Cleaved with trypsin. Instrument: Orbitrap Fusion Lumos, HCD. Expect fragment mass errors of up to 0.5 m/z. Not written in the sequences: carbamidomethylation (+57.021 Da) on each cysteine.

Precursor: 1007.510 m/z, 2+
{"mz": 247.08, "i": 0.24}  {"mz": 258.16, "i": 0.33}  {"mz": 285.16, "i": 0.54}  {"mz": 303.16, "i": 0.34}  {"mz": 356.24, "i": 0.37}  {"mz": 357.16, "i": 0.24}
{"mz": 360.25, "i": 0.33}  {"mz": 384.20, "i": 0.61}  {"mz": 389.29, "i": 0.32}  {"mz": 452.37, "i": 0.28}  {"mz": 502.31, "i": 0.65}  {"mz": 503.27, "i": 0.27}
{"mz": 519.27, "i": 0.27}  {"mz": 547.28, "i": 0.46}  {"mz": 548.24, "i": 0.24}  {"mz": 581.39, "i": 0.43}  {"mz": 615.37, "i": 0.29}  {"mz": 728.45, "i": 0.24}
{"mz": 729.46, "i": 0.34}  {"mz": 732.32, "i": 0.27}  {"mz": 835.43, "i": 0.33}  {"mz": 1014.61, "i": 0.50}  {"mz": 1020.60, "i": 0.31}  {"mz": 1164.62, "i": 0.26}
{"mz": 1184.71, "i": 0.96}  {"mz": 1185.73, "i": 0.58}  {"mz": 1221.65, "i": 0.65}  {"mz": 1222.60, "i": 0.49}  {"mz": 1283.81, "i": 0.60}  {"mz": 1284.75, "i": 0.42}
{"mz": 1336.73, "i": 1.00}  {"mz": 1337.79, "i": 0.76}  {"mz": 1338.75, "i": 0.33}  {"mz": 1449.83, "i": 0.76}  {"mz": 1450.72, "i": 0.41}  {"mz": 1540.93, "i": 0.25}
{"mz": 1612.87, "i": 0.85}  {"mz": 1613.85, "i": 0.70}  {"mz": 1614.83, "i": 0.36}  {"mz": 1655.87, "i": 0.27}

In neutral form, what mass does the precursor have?
2013.005 Da = 2 × (m/z − 1.00728).

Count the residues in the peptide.
It has 19 residues.

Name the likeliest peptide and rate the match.
* GSGTVYLDGGSYQNIILEK (confidence 99%)

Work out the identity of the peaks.
- y12, 1336.73
- y14, 1612.87
- y12 iso1, 1337.79
- y13, 1449.83
- y14 iso1, 1613.85
- y4, 502.31
- y11, 1221.65
- b5-H2O, 384.20
- b4-H2O, 285.16
- y11 iso1, 1222.60
- b6-H2O, 547.28
- y13 iso1, 1450.72
- y6, 729.46
- b4, 303.16
- y2-H2O, 258.16
- y3, 389.29
- y8, 1020.60
- y5, 615.37
- y4 iso1, 503.27
- y10, 1164.62

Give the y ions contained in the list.
y3, y4, y5, y6, y8, y10, y11, y12, y13 and y14.

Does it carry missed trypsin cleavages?
No.